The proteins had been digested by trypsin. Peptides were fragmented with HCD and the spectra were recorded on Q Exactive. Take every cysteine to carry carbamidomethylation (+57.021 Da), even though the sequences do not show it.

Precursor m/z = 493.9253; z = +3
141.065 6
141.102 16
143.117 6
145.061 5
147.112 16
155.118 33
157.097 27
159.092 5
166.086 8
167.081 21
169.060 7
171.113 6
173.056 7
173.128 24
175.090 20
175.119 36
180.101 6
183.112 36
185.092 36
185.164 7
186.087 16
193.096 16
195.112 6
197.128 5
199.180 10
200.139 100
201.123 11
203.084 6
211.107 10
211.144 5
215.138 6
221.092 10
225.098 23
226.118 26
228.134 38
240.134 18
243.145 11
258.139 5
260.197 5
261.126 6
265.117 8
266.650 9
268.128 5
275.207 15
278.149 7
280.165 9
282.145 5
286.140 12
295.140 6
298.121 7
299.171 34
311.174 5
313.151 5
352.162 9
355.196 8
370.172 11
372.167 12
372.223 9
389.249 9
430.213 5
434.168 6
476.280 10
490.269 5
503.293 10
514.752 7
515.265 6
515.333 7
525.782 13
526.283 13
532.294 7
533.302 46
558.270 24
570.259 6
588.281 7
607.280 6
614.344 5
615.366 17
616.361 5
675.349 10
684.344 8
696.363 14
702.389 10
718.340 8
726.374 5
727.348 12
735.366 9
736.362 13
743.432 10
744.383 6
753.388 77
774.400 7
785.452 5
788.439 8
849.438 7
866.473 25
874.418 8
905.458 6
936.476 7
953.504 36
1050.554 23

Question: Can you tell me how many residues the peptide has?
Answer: 14 amino acid residues.

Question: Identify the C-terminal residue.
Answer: Lysine [K].

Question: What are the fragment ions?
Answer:
mz,ion
147.112,y1
200.139,a2
211.107,b2-NH3
228.134,b2
275.207,y2
282.145,b3-NH3
299.171,b3
355.196,int. PSIG
372.223,y3-NH3
389.249,y3
430.213,b4
476.280,y4
525.782,y10²⁺
526.283,y10²⁺ M+1
533.302,y5
696.363,y6
736.362,y7-NH3
753.388,y7
849.438,y8-NH3
866.473,y8
936.476,y9-NH3
953.504,y9
1050.554,y10

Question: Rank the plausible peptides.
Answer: NLAMPSIGYGSNKK
Posterior probability: 99%
Could also be: none

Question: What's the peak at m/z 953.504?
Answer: m/z 953.504 is due to y9, that is, the last 9 residues (SIGYGSNKK), charge 1+.

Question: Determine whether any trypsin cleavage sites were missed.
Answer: Number missed: 1, directly after K13.

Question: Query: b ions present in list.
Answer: b2, b3 and b4.